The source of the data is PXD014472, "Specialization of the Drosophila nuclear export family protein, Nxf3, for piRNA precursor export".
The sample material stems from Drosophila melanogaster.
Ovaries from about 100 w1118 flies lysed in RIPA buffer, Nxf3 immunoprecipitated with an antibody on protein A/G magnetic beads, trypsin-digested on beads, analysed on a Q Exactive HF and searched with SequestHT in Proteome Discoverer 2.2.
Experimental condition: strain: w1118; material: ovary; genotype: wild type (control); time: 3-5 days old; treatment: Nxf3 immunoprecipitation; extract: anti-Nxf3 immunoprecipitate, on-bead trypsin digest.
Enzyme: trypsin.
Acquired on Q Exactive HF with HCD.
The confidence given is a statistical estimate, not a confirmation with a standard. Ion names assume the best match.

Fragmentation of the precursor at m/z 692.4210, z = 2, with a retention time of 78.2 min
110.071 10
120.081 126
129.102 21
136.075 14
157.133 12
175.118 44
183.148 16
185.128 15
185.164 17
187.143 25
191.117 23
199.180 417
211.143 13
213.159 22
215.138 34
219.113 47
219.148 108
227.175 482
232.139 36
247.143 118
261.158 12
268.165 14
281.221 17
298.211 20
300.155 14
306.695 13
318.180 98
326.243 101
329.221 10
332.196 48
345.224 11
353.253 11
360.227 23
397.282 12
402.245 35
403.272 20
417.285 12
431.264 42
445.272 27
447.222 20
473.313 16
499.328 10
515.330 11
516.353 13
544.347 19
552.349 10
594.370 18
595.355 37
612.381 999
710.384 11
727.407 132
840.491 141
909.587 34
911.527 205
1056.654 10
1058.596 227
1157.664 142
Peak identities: y1+ +R at 175.118, y2+ +G at 232.139, y3+ +L at 345.224, y4+ +G at 402.245, y5+ +L at 515.330, y6+ +P at 612.381, y6++ at 306.695, y7+ +D at 727.407, y8+ +L at 840.491, y9+ +A at 911.527, y10+ +F at 1058.596, y11+ +V at 1157.664, b2+ +LI at 227.175, b3+ +V at 326.243, b4+ +F at 473.313, b5+ +A at 544.347, y6-NH3+ at 595.355, y7-NH3+ at 710.384, a2+ at 199.180, a5+ at 516.353, internal AL-CO at 157.133, internal PL-CO at 183.148, internal AL at 185.128, internal IV-CO at 185.164, internal FA-CO at 191.117, internal PL at 211.143, internal IV at 213.159, internal FA at 219.113, internal VF-CO at 219.148, internal VF at 247.143, internal PLG at 268.165, internal ALD at 300.155, internal VFA at 318.180, internal FAL at 332.196, internal IVF at 360.227, internal IVFA at 431.264, internal FALD at 447.222, immonium F at 120.081
Proposed sequence: LIVFALDPLGLGR
Est. probability: 99%
PTMs: none
Share of listed intensity explained: 92%
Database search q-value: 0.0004
From protein: Seipin (Seipin, Q9V3X4)
Location: 7-19
Organism: Drosophila melanogaster
Precursor neutral mass: 1382.827 Da
Order not shown by the fragments: none